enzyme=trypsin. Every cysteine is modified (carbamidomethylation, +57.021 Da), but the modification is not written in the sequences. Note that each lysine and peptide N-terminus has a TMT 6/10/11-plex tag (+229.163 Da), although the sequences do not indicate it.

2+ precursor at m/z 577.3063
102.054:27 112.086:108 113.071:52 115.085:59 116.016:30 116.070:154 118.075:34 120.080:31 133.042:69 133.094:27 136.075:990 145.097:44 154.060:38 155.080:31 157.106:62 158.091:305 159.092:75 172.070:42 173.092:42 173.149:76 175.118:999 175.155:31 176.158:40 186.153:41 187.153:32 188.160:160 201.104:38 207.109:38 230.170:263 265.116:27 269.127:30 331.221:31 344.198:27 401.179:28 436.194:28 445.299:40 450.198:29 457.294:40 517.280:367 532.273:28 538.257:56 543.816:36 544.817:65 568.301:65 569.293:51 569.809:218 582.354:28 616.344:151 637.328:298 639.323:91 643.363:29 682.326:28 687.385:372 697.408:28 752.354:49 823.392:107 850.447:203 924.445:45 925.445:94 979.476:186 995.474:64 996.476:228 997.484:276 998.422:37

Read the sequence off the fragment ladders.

Taking the precursor at m/z 577.3063 with its charge of 2+, we get a neutral mass of 1152.598 Da.

y series, reading in from the C-terminus, initial value water plus a proton (19.018):
y1 175.118: +156.100 = R
y ion 538.257: +363.139 = residues left unassigned
y ion 637.328: +99.071 = V
y ion 752.354: +115.026 = D
y ion 823.392: +71.038 = A
Subtract the last y ion from the whole peptide (MH+): 330.21 = T with the terminal +229.16

b ladder (N-terminus first), start = proton (1.007):
b ion 517.280: +516.273 = a gap consistent with T + W, after taking off the terminal +229.16
b ion 616.344: +99.064 = V
b ion 687.385: +71.041 = A
b ion 850.447: +163.062 = Y
MH+ - H2O - last b ion: 285.15 = a gap consistent with E + R, or V + W

Joining the ladders at b 850.447 and y 175.118: 129.05 = E

Matched to TADVAYER, 1152.598 Da calc.

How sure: 0.99
Assignments: Imm-E = 102.054, Imm-R-NH3 = 112.086, Imm-Y = 136.075, y1-H2O = 157.106, y1-NH3 = 158.091, y1-NH3+i = 159.092, y1 = 175.118, cleaved tag = 230.170, y3-NH3 = 450.198, b3 = 517.280, y4 = 538.257, precursor-H2O²⁺ = 568.301, b4 = 616.344, y5 = 637.328, b5 = 687.385, y6 = 752.354, y7 = 823.392, b6 = 850.447